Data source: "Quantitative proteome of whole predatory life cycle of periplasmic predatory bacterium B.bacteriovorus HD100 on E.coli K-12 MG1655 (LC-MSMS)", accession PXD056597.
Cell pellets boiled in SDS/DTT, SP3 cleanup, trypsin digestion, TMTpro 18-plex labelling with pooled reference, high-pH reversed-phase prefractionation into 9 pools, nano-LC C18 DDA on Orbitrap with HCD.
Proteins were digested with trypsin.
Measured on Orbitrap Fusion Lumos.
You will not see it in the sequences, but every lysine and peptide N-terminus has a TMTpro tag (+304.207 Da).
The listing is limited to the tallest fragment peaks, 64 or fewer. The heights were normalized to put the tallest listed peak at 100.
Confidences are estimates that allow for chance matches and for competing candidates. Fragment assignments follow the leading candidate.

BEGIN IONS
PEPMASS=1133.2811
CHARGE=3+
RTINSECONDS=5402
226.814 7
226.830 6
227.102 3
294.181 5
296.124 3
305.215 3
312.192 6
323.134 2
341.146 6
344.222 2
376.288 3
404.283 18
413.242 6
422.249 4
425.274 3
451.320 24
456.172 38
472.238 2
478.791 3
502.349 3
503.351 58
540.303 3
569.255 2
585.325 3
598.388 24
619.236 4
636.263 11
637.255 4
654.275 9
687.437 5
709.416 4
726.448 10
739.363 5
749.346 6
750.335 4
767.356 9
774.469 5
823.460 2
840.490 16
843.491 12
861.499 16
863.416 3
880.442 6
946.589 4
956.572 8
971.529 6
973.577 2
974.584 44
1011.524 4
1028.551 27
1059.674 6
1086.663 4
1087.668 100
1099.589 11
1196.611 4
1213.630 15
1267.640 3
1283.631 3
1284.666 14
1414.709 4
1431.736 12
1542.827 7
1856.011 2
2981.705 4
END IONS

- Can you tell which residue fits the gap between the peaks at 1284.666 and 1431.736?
  Delta = 147.070; match: phenylalanine (F) (residue mass 147.068).

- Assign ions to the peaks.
  227.102 [internal-PE] | 294.181 [internal-PTL-H2O] | 305.215 [intact tag] | 312.192 [internal-PTL] | 323.134 [internal-PEN-H2O] | 341.146 [internal-PEN] | 376.288 [a1] | 404.283 [b1] | 425.274 [internal-PTLL] | 451.320 [y1] | 456.172 [internal-PEND] | 472.238 [internal-PSSSL] | 503.351 [b2] | 585.325 [internal-PSSSLI] | 598.388 [y2] | 654.275 [internal-PENDPT] | 687.437 [b4] | 709.416 [y3-NH3] | 726.448 [y3] | 774.469 [b5] | 823.460 [y4-NH3] | 840.490 [y4] | 843.491 [b6-H2O] | 861.499 [b6] | 946.589 [a7] | 956.572 [b7-H2O] | 971.529 [y5] | 974.584 [b7] | 1011.524 [y6-NH3] | 1028.551 [y6] | 1059.674 [a8] | 1087.668 [b8] | 1099.589 [y7] | 1196.611 [y8-NH3] | 1213.630 [y8] | 1267.640 [y9-NH3] | 1284.666 [y9] | 1414.709 [y10-NH3] | 1431.736 [y10] | 1542.827 [b12] | 1856.011 [y14]

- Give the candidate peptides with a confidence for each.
  VVPSSSLIPENDPTLLFANAGMNQFK
Assignment confidence: firm